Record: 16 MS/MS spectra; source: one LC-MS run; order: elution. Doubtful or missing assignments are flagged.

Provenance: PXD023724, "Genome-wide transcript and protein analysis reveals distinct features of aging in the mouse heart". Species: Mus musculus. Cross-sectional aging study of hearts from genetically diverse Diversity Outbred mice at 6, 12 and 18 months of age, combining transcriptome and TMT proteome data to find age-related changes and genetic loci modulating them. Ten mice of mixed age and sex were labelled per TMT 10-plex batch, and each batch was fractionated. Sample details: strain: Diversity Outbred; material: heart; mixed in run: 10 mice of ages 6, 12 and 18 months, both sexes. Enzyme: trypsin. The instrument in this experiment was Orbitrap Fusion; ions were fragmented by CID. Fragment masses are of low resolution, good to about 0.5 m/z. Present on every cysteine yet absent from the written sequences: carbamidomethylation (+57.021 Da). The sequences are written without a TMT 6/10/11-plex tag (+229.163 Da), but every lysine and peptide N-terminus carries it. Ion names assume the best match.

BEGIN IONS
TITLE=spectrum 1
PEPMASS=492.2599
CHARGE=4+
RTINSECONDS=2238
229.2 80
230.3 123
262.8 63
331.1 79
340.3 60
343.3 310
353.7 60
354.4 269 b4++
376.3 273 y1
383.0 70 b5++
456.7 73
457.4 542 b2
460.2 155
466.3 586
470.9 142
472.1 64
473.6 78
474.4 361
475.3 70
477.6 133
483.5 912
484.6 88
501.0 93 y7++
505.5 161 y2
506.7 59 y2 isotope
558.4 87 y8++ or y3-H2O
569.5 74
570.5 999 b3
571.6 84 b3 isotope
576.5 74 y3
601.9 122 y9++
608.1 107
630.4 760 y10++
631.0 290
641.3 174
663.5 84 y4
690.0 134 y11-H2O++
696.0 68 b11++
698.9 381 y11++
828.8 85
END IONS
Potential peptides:
* NIIHGSDSVESAEK with a sodium ion in place of a proton (+21.982 Da) (unlocalised) - fairly high, 90%

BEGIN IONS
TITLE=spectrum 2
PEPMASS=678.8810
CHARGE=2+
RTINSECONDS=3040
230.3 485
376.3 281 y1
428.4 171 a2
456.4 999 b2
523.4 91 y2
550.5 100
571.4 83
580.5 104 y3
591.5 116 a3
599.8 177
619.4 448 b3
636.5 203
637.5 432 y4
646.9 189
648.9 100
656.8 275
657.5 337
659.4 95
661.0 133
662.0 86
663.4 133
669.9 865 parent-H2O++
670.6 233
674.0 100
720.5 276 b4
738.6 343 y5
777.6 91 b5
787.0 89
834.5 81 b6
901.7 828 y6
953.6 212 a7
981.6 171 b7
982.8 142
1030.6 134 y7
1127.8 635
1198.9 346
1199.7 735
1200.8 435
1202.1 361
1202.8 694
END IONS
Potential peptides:
* PEYTGGFK - high, 99%

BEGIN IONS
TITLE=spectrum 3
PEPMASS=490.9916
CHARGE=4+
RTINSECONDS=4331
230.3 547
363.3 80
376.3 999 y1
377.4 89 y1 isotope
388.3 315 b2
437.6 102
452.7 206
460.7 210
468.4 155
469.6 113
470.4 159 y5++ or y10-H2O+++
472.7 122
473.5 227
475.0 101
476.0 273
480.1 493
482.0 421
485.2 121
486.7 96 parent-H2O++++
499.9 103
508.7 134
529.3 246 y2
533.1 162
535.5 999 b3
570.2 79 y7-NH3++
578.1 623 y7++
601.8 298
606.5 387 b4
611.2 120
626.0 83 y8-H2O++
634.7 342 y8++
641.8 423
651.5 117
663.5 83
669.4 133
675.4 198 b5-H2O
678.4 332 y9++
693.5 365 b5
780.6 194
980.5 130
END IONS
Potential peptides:
* GTFASLSELHCDK with a calcium ion in place of two protons (+37.947 Da); the site is not settled - fairly high, 90%

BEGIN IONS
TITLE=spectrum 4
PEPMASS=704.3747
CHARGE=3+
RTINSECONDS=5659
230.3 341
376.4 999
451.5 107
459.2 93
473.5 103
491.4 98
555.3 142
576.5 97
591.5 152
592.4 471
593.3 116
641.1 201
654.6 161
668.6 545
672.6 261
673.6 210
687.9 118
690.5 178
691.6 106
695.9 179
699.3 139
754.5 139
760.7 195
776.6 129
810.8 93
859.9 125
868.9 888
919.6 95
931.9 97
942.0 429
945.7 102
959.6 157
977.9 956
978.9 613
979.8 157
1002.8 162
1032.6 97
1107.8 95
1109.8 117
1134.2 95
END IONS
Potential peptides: no reliable match

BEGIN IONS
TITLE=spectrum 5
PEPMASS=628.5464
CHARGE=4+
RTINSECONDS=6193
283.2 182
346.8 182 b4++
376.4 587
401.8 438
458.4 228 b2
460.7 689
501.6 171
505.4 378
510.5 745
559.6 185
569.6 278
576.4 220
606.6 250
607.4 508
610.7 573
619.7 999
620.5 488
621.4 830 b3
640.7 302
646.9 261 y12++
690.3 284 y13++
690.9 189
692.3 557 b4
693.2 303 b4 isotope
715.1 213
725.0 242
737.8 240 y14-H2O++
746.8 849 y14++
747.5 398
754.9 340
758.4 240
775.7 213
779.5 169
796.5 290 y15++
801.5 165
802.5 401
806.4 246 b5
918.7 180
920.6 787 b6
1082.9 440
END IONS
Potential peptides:
* DLYANNVLSGGTTM(+15.99)YPGIADR and a calcium ion in place of two protons (+37.947 Da), position not fixed by the fragments - very low, 20%
* DLYANNVLSGGTTMYP(+15.99)GIADR and a calcium ion in place of two protons (+37.947 Da), position not fixed by the fragments - very low, 20%
* something unlisted - low, 60%
Too few site-determining ions to place the modification firmly.

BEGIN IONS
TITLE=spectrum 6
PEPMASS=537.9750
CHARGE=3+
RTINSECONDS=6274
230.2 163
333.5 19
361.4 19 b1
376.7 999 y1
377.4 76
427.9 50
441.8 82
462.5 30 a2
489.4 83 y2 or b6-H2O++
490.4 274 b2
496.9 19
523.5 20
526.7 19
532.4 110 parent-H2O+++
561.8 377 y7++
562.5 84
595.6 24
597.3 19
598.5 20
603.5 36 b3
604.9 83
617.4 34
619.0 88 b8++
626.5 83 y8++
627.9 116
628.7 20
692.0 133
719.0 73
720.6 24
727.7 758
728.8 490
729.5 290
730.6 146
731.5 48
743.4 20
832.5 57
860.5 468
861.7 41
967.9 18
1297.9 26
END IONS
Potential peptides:
* MEIQEIQLK plus a sodium ion in place of a proton (+21.982 Da), site not determined - low, 60%
* MELQEIQLK with a sodium ion in place of a proton (+21.982 Da) (unlocalised) - very low, 30%
The I/L forms fit the peaks equally well.

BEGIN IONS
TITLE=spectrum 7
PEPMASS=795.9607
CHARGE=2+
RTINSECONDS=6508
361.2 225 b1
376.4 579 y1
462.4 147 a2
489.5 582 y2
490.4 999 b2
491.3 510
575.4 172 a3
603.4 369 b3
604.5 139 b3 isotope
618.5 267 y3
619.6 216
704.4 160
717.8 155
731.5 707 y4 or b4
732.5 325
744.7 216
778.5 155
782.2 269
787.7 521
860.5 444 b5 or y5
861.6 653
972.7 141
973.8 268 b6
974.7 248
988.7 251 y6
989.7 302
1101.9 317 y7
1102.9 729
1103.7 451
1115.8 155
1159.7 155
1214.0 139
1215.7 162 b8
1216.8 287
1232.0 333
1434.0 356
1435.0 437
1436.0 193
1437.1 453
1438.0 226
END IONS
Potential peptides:
* MEIQEIQ(+0.98)LK - medium, 65%
* MELQEIQ(+0.98)LK - very low, 35%
The I/L forms fit the peaks equally well.

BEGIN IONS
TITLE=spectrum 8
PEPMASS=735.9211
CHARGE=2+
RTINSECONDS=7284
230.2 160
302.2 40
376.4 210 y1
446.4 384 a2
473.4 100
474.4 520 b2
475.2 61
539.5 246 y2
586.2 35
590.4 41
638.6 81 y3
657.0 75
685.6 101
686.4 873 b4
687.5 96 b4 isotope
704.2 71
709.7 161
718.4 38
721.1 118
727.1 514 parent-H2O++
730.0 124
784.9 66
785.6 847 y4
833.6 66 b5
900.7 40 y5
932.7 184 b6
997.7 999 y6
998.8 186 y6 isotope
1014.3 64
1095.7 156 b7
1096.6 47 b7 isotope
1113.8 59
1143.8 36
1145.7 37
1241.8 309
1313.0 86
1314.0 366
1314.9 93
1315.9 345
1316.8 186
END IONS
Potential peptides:
* PFPDFVYK - high, 99%

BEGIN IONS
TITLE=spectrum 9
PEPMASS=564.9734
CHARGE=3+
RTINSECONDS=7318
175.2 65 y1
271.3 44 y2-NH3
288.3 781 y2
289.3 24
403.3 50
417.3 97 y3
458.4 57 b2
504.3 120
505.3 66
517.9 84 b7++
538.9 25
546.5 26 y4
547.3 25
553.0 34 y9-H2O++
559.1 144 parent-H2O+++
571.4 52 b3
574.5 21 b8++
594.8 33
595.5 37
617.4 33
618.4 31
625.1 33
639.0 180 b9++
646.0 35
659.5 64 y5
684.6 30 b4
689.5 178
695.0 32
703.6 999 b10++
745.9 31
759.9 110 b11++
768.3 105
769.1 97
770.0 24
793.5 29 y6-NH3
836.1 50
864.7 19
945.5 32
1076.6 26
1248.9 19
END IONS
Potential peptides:
* NNLLQAELEELR and a sodium ion in place of a proton (+21.982 Da), position not fixed by the fragments - fairly high, 90%

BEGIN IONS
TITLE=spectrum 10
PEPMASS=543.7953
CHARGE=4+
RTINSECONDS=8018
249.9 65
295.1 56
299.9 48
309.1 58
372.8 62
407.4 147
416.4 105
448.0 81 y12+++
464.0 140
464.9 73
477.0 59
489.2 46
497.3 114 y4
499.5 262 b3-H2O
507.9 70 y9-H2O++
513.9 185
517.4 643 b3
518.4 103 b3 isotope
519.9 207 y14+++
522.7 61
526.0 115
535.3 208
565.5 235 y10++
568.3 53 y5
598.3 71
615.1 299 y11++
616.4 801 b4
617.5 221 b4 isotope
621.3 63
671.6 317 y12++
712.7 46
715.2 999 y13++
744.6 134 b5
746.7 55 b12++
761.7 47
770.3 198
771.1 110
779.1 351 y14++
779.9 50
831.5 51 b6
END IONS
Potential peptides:
* ISSVQSIVPALEIANAHR and a calcium ion in place of two protons (+37.947 Da), position not fixed by the fragments - low, 40%
* something unlisted - low, 60%

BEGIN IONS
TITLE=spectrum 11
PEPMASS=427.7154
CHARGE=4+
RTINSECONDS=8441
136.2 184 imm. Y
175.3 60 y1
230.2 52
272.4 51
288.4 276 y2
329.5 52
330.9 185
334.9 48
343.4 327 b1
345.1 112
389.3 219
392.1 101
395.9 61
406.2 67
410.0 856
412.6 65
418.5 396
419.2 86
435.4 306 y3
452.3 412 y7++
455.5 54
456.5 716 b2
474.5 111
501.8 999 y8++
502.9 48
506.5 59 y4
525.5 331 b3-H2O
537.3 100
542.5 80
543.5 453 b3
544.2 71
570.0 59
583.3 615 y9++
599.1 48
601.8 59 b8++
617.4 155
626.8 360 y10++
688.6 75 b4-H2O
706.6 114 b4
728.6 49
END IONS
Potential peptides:
* LLSYVDDEAFIR plus a calcium ion in place of two protons (+37.947 Da), site not determined - fairly high, 90%

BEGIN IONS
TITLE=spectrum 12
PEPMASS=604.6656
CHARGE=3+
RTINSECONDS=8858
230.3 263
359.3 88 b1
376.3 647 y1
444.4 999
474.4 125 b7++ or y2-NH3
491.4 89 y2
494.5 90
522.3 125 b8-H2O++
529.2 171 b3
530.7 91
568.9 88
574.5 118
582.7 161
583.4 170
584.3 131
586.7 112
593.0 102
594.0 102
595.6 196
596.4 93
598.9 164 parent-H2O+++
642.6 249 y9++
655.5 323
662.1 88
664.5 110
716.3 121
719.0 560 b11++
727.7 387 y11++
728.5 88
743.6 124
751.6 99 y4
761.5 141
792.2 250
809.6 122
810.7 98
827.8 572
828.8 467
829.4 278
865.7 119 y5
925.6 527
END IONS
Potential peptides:
* EGIPALDNFLDK + a sodium ion in place of a proton (+21.982 Da) (site open) - fairly high, 90%

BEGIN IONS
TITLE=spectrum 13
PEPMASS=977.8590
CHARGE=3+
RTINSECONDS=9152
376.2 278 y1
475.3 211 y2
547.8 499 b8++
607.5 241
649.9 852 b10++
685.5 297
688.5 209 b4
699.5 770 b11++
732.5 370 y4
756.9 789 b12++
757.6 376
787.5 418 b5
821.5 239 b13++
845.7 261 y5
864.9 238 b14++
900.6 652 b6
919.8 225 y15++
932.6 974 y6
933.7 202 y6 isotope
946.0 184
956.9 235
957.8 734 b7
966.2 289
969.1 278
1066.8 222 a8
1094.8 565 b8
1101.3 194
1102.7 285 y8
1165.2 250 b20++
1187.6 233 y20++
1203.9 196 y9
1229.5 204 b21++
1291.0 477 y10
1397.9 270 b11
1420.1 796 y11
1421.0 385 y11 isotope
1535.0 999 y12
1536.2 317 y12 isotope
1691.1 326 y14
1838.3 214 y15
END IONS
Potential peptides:
* TVEEVLGHFGVN(+0.98)ESTGLSLEQVK - high, 98%

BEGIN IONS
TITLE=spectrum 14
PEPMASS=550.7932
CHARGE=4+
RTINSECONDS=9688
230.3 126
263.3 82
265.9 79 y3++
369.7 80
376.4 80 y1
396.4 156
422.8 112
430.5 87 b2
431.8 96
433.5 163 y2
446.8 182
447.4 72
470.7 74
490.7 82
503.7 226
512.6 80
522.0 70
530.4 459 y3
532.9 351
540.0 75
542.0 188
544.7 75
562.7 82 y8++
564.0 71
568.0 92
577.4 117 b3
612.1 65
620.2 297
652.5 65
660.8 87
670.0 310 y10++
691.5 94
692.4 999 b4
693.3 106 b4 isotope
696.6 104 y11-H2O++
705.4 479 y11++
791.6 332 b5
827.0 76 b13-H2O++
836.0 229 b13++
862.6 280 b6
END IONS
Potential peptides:
* TVFDVAVDELSLNPGK and a calcium ion in place of two protons (+37.947 Da), position not fixed by the fragments - fairly high, 90%

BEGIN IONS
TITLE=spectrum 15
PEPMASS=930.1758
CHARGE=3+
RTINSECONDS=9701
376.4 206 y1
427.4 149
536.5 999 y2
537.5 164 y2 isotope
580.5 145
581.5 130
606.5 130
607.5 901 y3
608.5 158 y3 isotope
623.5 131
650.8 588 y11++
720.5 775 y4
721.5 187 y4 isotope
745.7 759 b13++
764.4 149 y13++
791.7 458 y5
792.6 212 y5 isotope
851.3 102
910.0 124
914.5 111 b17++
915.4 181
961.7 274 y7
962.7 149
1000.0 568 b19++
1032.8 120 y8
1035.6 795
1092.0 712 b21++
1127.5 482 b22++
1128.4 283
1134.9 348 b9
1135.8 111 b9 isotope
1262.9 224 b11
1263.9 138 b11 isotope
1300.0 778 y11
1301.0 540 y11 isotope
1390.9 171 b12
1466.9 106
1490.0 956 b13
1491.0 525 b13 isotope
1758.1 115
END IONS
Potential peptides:
* NFYGGN(-17.03)GIVGAQVPLGAGIALACK - very low, 35%
* N(-17.03)FYGGNGIVGAQVPLGAGIALACK - very low, 35%
* something unlisted - very low, 30%
Too few site-determining ions to place the modification firmly.

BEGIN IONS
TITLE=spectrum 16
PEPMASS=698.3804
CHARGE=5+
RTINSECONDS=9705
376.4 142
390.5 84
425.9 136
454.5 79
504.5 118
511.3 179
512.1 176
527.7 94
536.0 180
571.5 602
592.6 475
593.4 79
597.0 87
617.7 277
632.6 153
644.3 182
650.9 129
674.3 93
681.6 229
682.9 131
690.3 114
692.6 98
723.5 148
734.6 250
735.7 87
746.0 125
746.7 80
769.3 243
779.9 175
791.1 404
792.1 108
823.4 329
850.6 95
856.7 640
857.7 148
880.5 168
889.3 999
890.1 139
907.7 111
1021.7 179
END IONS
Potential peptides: not identified